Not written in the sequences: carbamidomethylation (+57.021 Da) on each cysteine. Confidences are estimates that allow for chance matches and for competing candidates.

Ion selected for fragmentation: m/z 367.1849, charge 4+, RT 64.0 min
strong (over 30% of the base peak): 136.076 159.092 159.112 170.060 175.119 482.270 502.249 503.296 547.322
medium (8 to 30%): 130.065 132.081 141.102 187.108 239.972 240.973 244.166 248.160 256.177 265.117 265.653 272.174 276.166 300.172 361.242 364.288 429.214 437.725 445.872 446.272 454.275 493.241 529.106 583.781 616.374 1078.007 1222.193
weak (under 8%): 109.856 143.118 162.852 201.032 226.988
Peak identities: y1 (175.119) | y3²⁺ (244.166) | y4 (616.374) | y6²⁺ (437.725) | y7²⁺ (502.249) | y8²⁺ (583.781) | b2 (300.172) | y6-NH3²⁺ (429.214) | y7-H2O²⁺ (493.241) | a2 (272.174) | imm Y (136.076) | imm W (159.092)
Interpretation: IWYEEEERRR, probability 99%
Modifications: none
Formula: C64H96N20O20
Bonds covered: 6 of 9
Measured neutral mass: 1464.710 Da

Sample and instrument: Organisms in this study: Leishmania tarentolae and Trypanosoma cruzi cruzi. The protein sample was treated with trypsin for digestion. Measured on Q Exactive.